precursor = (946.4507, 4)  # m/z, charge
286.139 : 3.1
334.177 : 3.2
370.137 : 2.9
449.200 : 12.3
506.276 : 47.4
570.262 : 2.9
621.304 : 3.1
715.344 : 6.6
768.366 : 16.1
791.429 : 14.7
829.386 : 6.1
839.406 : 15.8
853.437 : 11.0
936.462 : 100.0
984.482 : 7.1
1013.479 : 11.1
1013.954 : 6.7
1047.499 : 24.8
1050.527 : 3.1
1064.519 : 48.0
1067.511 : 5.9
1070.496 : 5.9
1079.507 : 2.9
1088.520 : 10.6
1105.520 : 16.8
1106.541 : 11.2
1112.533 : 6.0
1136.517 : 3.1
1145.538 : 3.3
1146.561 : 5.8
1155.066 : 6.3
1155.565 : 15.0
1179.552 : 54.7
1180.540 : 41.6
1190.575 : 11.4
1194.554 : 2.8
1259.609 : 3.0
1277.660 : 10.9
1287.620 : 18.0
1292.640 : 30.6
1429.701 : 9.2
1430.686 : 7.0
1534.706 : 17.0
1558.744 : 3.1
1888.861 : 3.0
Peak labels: 506.276 y4; 621.304 y5; 768.366 y6; 839.406 y7; 936.462 y8; 1064.519 y9; 1179.552 y10; 1292.640 y11; 1429.701 y12; 715.344 y12²⁺; 1558.744 y13; 1888.861 y16; 1105.520 y19²⁺; 1155.066 y20²⁺; 1190.575 y21²⁺; 1287.620 y23²⁺; 334.177 b3; 449.200 b4; 1047.499 y9-NH3; 1146.561 y20-NH3²⁺; 286.139 internal GLD; 1155.565 y20²⁺ 13C
Plausible peptides: {"YGLDGNTIDFIGHAVALHTNDQ(deam)HLDQPAFDTVMR": "55%", "YGLDGNTIDFIGHAVALHTN(deam)DQHLDQPAFDTVMR": "45%"}
Localization is not certain.
Protein: Guanosine nucleotide diphosphate dissociation inhibitor 2 (GDI2, O24653)
Location: 174-207
Observed mass: 3781.774 Da

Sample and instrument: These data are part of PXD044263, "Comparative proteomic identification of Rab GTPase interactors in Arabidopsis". The sample was taken from Arabidopsis thaliana. The study sought candidate interactors of post-Golgi Rab GTPases in Arabidopsis roots. GFP-tagged RAB-A5c, RAB-A2a and RAB-G3f were pulled down with anti-GFP beads from crosslinked microsomes, with untagged wild-type Col-0 plants as control, about three replicates per line. Interactor lists were ranked by comparing the proteomes. Experimental condition: strain: Col-0; material: roots; treatment: naphthyl acetic acid; dose: 5 µM; time: 3 days after treatment (17 days growth); medium: 0.3x Murashige and Skoog, 1% sucrose, liquid; extract: anti-GFP co-immunoprecipitation of crosslinked microsomes. Digestion enzyme: trypsin. MS/MS acquired on Q Exactive.